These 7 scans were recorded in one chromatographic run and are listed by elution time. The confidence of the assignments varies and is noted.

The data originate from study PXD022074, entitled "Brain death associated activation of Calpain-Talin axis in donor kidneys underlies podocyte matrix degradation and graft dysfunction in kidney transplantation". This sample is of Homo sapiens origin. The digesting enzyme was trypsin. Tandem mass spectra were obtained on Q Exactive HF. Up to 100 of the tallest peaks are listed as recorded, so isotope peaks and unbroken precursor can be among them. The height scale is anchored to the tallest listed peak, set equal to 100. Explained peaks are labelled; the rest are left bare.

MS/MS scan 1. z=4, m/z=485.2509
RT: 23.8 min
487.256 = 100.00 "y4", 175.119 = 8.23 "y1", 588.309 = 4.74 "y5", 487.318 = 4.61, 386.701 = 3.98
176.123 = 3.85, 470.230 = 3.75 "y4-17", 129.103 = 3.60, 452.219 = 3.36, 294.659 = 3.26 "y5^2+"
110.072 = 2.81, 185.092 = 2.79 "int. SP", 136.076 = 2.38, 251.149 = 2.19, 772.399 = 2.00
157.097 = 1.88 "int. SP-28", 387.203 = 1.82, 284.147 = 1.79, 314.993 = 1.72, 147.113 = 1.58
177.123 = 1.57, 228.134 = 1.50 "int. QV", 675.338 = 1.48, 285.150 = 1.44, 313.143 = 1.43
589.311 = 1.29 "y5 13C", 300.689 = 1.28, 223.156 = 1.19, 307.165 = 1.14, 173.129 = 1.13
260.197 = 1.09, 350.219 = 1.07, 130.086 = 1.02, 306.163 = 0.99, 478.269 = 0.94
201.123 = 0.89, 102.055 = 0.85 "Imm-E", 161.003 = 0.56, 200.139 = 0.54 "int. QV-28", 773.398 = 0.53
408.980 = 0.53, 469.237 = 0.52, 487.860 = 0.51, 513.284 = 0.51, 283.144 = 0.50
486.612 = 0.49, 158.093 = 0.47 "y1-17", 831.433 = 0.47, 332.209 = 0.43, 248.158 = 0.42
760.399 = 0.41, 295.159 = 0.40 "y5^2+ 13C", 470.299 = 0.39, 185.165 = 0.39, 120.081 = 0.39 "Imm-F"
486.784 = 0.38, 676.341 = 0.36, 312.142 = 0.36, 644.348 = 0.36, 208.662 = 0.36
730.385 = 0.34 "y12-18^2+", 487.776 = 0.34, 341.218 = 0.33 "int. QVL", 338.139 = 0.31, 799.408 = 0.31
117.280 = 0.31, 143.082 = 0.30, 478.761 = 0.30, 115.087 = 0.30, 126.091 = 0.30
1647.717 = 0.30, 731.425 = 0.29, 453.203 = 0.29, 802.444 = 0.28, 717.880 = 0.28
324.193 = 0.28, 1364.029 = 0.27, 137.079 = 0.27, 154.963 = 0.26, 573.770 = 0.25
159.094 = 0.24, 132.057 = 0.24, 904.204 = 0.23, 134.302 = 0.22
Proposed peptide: LM[Oxidation]AQVLC[Carbamidomethyl]ELFQTSPQR as its M+1 isotope
Match probability: 0.55

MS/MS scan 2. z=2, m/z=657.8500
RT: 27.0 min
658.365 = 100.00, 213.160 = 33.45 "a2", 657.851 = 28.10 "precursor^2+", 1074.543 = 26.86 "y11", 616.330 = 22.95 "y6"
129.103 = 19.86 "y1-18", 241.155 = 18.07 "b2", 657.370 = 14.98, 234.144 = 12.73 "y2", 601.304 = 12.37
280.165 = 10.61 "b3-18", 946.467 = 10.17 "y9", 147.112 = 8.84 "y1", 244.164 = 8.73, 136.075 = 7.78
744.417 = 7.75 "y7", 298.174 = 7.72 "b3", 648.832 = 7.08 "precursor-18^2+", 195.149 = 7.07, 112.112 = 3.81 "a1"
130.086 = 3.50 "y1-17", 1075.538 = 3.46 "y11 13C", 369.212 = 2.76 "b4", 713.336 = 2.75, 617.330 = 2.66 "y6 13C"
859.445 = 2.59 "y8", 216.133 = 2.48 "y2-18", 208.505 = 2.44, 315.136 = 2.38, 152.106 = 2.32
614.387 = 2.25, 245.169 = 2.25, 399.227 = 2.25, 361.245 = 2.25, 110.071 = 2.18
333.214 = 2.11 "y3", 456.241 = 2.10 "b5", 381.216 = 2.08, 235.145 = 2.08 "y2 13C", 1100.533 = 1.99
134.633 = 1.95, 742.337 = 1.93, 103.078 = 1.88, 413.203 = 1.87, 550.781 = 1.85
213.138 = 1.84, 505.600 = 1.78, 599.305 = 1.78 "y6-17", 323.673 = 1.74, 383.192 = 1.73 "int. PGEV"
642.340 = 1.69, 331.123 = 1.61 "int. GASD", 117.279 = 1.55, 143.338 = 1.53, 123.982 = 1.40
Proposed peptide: [Delta:H(2)C(2)]-LTGASDKPGEVSK
Match probability: 0.40

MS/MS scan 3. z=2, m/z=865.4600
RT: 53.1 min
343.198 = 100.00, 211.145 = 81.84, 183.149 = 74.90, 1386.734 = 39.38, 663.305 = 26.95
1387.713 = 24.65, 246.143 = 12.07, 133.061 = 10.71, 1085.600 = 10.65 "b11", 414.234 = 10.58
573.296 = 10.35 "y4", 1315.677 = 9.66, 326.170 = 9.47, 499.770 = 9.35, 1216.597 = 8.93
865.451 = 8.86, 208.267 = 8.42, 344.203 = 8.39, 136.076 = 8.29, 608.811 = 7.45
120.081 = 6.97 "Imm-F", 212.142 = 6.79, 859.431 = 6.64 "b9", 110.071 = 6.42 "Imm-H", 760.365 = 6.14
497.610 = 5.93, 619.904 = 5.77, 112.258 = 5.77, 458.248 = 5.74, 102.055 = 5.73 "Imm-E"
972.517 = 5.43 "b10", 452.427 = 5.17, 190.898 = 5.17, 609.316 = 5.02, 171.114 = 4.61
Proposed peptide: TGSEGTVVQLLANHFR as its M+1 isotope
Match probability: 0.50

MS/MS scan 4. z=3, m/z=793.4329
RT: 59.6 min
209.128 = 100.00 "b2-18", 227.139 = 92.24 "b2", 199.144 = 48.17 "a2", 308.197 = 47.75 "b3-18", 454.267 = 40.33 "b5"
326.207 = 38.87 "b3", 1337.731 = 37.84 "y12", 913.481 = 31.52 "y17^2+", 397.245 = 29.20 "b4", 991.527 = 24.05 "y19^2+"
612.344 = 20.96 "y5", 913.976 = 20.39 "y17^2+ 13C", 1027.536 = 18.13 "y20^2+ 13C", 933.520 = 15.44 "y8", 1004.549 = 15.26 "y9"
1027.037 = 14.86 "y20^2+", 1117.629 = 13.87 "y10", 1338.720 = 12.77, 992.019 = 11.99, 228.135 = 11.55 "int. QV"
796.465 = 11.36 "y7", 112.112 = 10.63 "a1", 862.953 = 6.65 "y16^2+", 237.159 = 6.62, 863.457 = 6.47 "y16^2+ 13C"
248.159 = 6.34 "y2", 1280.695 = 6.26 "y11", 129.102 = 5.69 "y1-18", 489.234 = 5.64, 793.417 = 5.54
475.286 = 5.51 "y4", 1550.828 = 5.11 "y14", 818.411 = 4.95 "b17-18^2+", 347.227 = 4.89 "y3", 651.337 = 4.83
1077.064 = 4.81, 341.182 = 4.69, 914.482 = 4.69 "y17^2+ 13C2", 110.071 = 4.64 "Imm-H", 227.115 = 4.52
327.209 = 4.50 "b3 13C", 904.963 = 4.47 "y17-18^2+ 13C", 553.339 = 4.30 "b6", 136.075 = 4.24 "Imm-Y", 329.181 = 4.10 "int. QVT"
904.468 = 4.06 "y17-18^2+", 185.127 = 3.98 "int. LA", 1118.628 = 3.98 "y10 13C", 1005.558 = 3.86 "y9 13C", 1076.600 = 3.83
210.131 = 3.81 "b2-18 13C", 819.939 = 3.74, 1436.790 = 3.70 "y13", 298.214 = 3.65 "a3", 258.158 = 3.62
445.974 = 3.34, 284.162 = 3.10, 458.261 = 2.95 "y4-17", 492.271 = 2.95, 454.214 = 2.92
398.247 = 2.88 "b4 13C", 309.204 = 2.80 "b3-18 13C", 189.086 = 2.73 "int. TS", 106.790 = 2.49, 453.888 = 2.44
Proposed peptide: [Delta:H(2)C(2)]-ISVAGVTSSNVGYLAHAIHQVTK
Match probability: 0.90
Modifications: an acetaldehyde adduct on the N-terminus | Bonds covered: 18 of 22 | Order not shown by the fragments: I1-S2, A17-I18, T22-K23

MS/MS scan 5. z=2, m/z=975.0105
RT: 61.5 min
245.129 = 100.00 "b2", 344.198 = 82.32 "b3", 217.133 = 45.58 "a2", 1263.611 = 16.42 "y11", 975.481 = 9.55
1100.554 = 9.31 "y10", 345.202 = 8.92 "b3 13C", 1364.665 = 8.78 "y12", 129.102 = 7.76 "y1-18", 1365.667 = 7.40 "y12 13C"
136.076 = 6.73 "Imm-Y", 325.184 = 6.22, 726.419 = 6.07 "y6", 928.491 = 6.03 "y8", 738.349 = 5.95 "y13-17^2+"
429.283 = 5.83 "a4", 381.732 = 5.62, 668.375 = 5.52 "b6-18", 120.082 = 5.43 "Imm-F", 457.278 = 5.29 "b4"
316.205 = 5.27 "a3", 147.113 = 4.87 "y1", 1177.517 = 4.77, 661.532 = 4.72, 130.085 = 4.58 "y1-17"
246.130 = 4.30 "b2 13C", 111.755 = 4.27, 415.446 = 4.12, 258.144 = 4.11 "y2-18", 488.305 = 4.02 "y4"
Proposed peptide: [Delta:H(2)C(2)]-FAVLQTYGDTTHTLVEK
Match probability: 0.85
Modifications: an acetaldehyde adduct on the N-terminus | Bonds covered: 10 of 16 | Order not shown by the fragments: F1-A2, G8-D9, H12-T13, L14-E16

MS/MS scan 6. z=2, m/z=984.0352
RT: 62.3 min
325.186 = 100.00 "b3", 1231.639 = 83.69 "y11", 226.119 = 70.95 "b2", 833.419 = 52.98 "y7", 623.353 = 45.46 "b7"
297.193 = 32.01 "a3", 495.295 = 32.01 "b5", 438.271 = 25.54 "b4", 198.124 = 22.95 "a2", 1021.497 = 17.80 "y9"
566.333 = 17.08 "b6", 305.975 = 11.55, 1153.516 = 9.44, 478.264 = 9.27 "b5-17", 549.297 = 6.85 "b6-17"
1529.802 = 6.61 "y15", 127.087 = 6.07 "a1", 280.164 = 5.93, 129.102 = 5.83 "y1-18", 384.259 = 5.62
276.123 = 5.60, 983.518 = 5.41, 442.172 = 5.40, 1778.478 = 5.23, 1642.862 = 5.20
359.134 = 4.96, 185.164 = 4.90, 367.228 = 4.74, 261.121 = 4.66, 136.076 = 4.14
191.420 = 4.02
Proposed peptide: [Delta:H(2)C(2)]-QAVLGAGLPISTPC[Carbamidomethyl]TTINK
Match probability: 0.90
Modifications: an acetaldehyde adduct on the N-terminus and carbamidomethylation on C14 | Bonds covered: 9 of 18 | Order not shown by the fragments: Q1-A2, P9-I10, S11-T12, P13-K19

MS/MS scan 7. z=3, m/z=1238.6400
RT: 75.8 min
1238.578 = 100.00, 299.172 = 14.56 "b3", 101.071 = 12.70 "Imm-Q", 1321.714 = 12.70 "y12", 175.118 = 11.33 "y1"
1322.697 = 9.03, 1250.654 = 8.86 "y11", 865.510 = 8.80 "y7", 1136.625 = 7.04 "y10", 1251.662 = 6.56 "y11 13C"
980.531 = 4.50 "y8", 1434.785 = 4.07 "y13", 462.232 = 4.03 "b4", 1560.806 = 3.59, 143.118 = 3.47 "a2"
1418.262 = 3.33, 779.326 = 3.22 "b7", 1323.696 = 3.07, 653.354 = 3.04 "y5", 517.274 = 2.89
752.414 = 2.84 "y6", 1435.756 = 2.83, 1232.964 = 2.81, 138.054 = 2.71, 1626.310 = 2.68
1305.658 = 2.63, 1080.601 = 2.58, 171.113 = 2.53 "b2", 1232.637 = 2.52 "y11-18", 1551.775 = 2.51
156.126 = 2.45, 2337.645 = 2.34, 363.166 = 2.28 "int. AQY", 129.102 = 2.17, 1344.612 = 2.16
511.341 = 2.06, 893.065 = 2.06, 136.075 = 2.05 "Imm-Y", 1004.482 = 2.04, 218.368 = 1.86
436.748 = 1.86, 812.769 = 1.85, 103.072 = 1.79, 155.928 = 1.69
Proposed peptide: VAQYMADVLEDSKDKVQENLLANGVDLVTYITR as its M+3 isotope
Match probability: 0.70
Alternative assignments: VAQYMADVLEDSKDKVQEN[Deamidated]LLANGVDLVTYITR as its M+2 isotope (confidence 0.10)
Either deamidation, or the instrument picked a heavier isotope.